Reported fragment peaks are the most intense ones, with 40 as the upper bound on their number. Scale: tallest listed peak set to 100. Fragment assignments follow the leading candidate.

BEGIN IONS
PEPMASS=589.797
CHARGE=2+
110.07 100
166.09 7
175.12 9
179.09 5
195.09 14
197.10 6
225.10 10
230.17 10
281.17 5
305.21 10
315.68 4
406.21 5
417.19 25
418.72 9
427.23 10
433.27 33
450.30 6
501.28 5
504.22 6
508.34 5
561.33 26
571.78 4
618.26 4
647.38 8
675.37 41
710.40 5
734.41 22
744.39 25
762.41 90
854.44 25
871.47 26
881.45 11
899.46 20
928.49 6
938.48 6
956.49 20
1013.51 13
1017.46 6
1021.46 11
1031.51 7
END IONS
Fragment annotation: 110.07 is imm(H) | 166.09 is y1 | 195.09 is internal HG | 197.10 is internal SH-CO | 225.10 is internal SH | 305.21 is tag ion | 417.19 is y4 | 433.27 is b1 | 504.22 is y5 | 561.33 is b2 | 618.26 is y6 | 647.38 is a3 | 675.37 is b3 | 734.41 is a4 | 744.39 is b4-H2O | 762.41 is b4 | 871.47 is a5 | 881.45 is b5-H2O | 899.46 is b5 | 928.49 is a6 | 938.48 is b6-H2O | 956.49 is b6 | 1013.51 is b7
Match: [TMTpro]-QQNSHGGF, very high, 99%
Chemical formula: C44[13C]7H76N14[15N]2O16; Theoretical neutral mass: 1177.5801 Da; Matched intensity: 80%; Cleavages seen: 7 of 7; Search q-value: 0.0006; Stretches of unproven order: none

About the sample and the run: The sample analysed here came from Mus musculus. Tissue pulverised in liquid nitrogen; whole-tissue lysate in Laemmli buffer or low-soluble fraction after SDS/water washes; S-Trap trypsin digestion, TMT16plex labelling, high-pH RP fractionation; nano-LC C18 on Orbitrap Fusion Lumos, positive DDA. The sample: strain: C57BL/6J; genotype: wild type; mixed in run: ages 6, 15, 24 and 30 months. Protein cleavage by trypsin. Acquisition instrument: Orbitrap Fusion Lumos.